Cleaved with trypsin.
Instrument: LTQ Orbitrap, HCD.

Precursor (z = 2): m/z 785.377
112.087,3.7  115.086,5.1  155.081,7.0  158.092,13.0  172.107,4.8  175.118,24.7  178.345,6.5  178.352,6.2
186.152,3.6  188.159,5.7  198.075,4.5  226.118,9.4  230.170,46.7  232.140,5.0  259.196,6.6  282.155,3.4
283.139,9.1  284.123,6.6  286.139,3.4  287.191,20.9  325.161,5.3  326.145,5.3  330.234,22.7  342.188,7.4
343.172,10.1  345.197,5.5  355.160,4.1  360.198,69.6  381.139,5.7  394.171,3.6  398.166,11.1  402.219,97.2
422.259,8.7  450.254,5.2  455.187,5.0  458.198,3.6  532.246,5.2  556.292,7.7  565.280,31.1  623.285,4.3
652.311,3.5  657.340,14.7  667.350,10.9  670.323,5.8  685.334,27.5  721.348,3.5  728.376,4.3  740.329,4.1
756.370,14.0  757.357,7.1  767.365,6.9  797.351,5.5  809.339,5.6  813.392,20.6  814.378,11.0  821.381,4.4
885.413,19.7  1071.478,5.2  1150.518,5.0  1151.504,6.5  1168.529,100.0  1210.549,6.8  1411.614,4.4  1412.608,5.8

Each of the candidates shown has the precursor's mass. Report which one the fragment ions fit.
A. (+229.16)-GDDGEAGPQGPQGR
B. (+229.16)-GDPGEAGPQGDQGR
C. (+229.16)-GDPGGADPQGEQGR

B, which is (+229.16)-GDPGEAGPQGDQGR. Match counts for b and y ions: 7 for A, 16 for B and 9 for C.

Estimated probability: 0.99
Peak labels: 112.087 = Imm-R-17 | 155.081 = int. PG | 158.092 = y(1)-17 | 175.118 = y(1) | 226.118 = int. PQ | 230.170 = tag ion | 232.140 = y(2) | 259.196 = a(1) | 283.139 = int. GPQ | 284.123 = int. PGE | 287.191 = b(1) | 342.188 = y(3)-18 | 343.172 = y(3)-17 | 355.160 = int. PGEA | 360.198 = y(3) | 398.166 = int. PQGD | 402.219 = b(2) | 458.198 = y(4)-17 | 532.246 = y(5) | 556.292 = b(4) | 657.340 = a(5) | 685.334 = b(5) | 728.376 = a(6) | 740.329 = y(7)-17 | 756.370 = b(6) | 757.357 = y(7) | 797.351 = y(8)-17 | 813.392 = b(7) | 814.378 = y(8) | 885.413 = y(9) | 1071.478 = y(11) | 1150.518 = y(12)-18 | 1151.504 = y(12)-17 | 1168.529 = y(12) | 1210.549 = b(11)